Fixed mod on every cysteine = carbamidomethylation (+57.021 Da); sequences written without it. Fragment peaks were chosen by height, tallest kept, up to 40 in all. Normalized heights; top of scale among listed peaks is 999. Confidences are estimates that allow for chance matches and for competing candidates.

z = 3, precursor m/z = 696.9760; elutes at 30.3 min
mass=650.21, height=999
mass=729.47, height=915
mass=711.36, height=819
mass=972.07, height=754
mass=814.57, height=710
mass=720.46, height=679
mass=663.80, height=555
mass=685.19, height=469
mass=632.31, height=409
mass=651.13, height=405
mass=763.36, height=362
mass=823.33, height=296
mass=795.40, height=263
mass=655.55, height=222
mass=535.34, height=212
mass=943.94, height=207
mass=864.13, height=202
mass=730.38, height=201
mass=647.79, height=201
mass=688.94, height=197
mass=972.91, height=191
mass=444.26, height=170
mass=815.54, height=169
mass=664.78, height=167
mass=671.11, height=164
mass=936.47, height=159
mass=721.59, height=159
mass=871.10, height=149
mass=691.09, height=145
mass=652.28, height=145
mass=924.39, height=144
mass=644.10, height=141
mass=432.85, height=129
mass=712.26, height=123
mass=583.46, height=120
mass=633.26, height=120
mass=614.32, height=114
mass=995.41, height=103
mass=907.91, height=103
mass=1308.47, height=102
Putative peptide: VSASVGMYEADDTIDGEMAK (90%)
Elemental formula: C86H137N21O35S2
Precursor mass error: +1.6 ppm
Explained intensity: 68%
Bond coverage: 11 of 19
Precursor neutral mass: 2087.906 Da
Explained peaks:
mass=650.21, height=999 (y6)
mass=729.47, height=915 (y13++)
mass=711.36, height=819 (b14-H2O++)
mass=972.07, height=754 (b19++)
mass=814.57, height=710 (?)
mass=720.46, height=679 (b14++)
mass=663.80, height=555 (b13++)
mass=685.19, height=469 (?)
mass=632.31, height=409 (b7)
mass=651.13, height=405 (y6 M+1)
mass=763.36, height=362 (y7)
mass=823.33, height=296 (y15++)
mass=795.40, height=263 (b8)
mass=655.55, height=222 (?)
mass=535.34, height=212 (y5)
mass=943.94, height=207 (?)
mass=864.13, height=202 (?)
mass=730.38, height=201 (?)
mass=647.79, height=201 (y12++)
mass=688.94, height=197 (?)
mass=972.91, height=191 (?)
mass=444.26, height=170 (b5)
mass=815.54, height=169 (?)
mass=664.78, height=167 (?)
mass=671.11, height=164 (?)
mass=936.47, height=159 (b18++)
mass=721.59, height=159 (?)
mass=871.10, height=149 (b17++)
mass=691.09, height=145 (precursor-H2O+++)
mass=652.28, height=145 (?)
mass=924.39, height=144 (b9)
mass=644.10, height=141 (?)
mass=432.85, height=129 (y8++)
mass=712.26, height=123 (?)
mass=583.46, height=120 (y11++)
mass=633.26, height=120 (?)
mass=614.32, height=114 (b7-H2O)
mass=995.41, height=103 (b10 or y19++)
mass=907.91, height=103 (?)
mass=1308.47, height=102 (?)

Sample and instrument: The sample was obtained from Eubacterium limosum. Cells lysed (RIPA, urea/thiourea), TCA precipitated, reduced, alkylated, trypsin digested; online 2D LC (high-pH C18 in 8 fractions, then low-pH C18) on Orbitrap Fusion, data-dependent MS/MS. Sample details: strain: ATCC 8486; genome: CP019962.1; material: cells; treatment: gamma-butyrobetaine as growth substrate; dose: 50 mM; medium: defined anaerobic low salt medium. The digestion used trypsin. Note that the instrument was Orbitrap Fusion. The fragment scans are low resolution (about ±0.5 m/z).